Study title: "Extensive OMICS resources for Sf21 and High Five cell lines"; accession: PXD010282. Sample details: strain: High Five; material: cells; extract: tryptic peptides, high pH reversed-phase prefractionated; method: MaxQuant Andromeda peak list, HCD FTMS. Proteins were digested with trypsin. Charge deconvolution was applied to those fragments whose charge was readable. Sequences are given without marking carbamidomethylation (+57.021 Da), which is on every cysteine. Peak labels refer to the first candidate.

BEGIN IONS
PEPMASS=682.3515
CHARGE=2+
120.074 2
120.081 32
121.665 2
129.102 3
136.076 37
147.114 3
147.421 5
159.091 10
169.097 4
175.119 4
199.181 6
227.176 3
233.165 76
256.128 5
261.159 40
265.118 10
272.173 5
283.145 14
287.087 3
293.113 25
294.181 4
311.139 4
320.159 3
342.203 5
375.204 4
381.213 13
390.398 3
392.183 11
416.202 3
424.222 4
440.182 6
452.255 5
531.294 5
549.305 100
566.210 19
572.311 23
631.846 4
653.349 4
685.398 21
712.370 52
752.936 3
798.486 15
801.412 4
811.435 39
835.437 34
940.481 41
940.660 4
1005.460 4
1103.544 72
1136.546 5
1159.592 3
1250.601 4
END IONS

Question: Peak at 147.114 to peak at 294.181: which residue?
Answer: The step is 147.067; phenylalanine (F) has residue mass 147.068 and matches it.

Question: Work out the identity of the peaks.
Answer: y1+ +K (147.11), y2+ +F (294.18), y3+ +S (381.21), y4+ +A (452.26), y5+ +P (549.31), y6+ +Y (712.37), y7+ +V (811.44), y8+ +E (940.48), y9+ +Y (1103.54), y10+ +F (1250.60), b2+ +IF (261.16), b3+ +Y (424.22), y1-H2O+ (129.10), y5-H2O+ (531.29), a2+ (233.17), int(PA) (169.10), int(PAS) (256.13), int(YE-CO) (265.12), int(FY-CO) (283.15), int(YE) (293.11), int(FY) (311.14), int(YEV) (392.18), int(FYE) (440.18), imm(F) (120.08), imm(Y) (136.08)

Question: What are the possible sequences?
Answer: IFYEVYPASFK 0.99

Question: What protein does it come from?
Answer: 4F2 cell-surface antigen heavy chain-like isoform X1 (LOC113506918, A0A7E5WXJ6, Trichoplusia ni), residues 192 to 202.